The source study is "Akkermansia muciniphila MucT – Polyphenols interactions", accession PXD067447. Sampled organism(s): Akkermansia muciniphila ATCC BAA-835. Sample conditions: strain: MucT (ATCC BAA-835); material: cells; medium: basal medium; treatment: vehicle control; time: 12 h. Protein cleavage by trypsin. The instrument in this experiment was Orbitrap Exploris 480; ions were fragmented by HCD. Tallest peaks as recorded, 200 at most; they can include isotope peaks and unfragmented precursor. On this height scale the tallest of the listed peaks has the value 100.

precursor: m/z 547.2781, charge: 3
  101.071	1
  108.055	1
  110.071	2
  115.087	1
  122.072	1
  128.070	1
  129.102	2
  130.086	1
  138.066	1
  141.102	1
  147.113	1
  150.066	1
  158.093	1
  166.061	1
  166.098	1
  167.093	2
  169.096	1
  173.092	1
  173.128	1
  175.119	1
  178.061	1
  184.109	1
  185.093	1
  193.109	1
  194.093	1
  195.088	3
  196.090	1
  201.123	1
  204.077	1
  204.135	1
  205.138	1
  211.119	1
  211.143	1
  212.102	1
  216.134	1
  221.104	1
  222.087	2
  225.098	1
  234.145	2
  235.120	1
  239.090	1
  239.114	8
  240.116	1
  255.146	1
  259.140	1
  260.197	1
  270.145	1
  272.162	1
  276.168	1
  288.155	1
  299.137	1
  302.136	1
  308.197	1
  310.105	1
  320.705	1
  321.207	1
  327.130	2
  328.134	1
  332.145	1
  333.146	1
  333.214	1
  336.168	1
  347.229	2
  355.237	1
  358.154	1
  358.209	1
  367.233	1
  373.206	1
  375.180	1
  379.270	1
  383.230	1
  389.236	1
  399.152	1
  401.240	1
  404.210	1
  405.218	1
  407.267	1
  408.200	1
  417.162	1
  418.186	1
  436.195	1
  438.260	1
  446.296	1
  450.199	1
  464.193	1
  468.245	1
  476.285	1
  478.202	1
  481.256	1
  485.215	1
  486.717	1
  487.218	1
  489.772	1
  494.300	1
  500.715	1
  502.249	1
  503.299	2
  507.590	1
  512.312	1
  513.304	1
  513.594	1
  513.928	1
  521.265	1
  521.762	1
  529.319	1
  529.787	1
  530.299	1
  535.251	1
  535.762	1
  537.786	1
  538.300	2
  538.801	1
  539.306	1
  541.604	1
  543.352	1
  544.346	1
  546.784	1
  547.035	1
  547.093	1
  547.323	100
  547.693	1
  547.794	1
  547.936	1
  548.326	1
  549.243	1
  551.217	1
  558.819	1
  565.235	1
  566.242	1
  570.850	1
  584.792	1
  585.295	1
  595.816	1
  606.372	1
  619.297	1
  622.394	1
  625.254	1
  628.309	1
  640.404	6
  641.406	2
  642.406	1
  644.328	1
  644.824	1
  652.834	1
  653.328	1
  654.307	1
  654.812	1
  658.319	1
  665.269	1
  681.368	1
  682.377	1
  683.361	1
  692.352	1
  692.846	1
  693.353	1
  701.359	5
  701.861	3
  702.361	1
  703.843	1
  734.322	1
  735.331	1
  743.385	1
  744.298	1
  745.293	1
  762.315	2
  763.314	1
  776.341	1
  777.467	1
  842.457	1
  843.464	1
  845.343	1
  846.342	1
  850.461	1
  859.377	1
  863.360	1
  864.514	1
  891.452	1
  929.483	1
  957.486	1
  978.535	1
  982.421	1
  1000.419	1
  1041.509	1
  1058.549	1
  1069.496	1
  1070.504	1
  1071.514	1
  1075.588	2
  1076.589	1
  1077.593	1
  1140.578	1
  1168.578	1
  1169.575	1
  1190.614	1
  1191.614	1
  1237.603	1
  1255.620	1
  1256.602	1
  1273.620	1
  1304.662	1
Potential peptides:
1) THPNDPNSHPPLVSK | 0.99
Modified residues: none
Chemical formula: C71H110N22O23
Monoisotopic mass: 1638.8114 Da
Intensity explained: 28%
Bonds covered: 14 of 14
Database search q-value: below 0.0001
Source protein: Uncharacterized protein (Amuc_1099, B2UR40)
Protein's organism: Akkermansia muciniphila
Precursor neutral mass: 1638.812 Da
Residues the ladder does not order: none
Identified fragments: Imm-H (110.071), y1-H2O (129.102), y1-NH3 (130.086), y1 (147.113), internal PN-CO (184.109), a2 (211.119), internal PL (211.143), internal PN (212.102), y2-H2O (216.134), b2-H2O (221.104), internal SH (225.098), y2 (234.145), internal HP (235.120), b2 (239.114), b2 13C (240.116), internal PNS (299.137), internal PPL (308.197), y6²⁺ (320.705), y6²⁺ 13C (321.207), internal PND (327.130), internal PND 13C (328.134), y3 (333.214), b3 (336.168), y7²⁺ (389.236), internal PPLV (407.267), internal PNSH (436.195), y4 (446.296), y9-NH3²⁺ (481.256), y9²⁺ (489.772), internal PPLVS (494.300), b9²⁺ (500.715), y14³⁺ (513.594), y14³⁺ 13C (513.928), y10-NH3²⁺ (529.787), y10²⁺ (538.300), y10²⁺ 13C (538.801), y10²⁺ 13C2 (539.306), prec-NH3³⁺ (541.604), y5 (543.352), b10²⁺ (549.243), b5 (565.235), b5 13C (566.242), y11²⁺ (595.816), y6-H2O (622.394), internal PNDPNS (625.254), y6 (640.404), y6 13C (641.406), y6 13C2 (642.406), y12-NH3²⁺ (644.328), y12-NH3²⁺ 13C (644.824), y12²⁺ (652.834), b12²⁺ (654.307), b12²⁺ 13C (654.812), y13-H2O²⁺ (692.352), y13-NH3²⁺ (692.846), y13-NH3²⁺ 13C (693.353), y13²⁺ (701.359), y13²⁺ 13C (701.861), y13²⁺ 13C2 (702.361), b13²⁺ (703.843), b7 (776.341), y7 (777.467), b8-H2O (845.343), b8-H2O 13C (846.342), b8 (863.360), y9 (978.535), b9-H2O (982.421), b9 (1000.419), y10-NH3 (1058.549), y10 (1075.588), y10 13C (1076.589), y10 13C2 (1077.593), y11 (1190.614), y11 13C (1191.614), y12 (1304.662)